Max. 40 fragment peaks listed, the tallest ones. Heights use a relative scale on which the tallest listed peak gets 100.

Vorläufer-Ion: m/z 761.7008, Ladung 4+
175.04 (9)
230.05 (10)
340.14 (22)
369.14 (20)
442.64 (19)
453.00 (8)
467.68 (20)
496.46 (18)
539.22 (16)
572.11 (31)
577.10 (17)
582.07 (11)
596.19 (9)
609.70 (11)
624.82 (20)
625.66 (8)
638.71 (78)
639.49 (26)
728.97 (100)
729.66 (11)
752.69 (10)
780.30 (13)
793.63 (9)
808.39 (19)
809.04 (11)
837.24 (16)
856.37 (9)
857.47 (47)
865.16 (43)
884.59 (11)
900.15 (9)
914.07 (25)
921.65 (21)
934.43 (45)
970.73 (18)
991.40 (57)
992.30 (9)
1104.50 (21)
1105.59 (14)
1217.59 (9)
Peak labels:
175.04  y1+ +R
369.14  y3+ +PP
596.19  y5+ +NL
780.30  y7+ +PS
837.24  y8+ +G
934.43  y9+ +P
467.68  y9++
991.40  y10+ +G
496.46  y10++
1104.50  y11+ +L
1217.59  y12+ +L
609.70  y12++
729.66  y14++ +QL
884.59  b4+
442.64  b4++
793.63  b10++
857.47  b11++ +Q
914.07  b12++ +L
970.73  b13++ +L
638.71  b8-H3PO4++
808.39  b11-H3PO4++
865.16  b12-H3PO4++
921.65  b13-H3PO4++
992.30  y10+ iso1
1105.59  y11+ iso1
Peptide matches:
* [+229.1629]-ALLK[+229.1629]PLS[+79.9663]IPNQLLLGPGPSNLPPR 0.99
Molecular formula: C132[13C]8H238N33[15N]2O37P | Theoretical neutral mass: 3042.7765 Da | Mass error: -0.8 ppm | Source protein: Alanine--glyoxylate aminotransferase (AGXT, P21549) | Neutral mass: 3042.774 Da

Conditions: Organism of origin: Homo sapiens. Instrument = Orbitrap Fusion. Expect fragment mass errors of up to 0.5 m/z.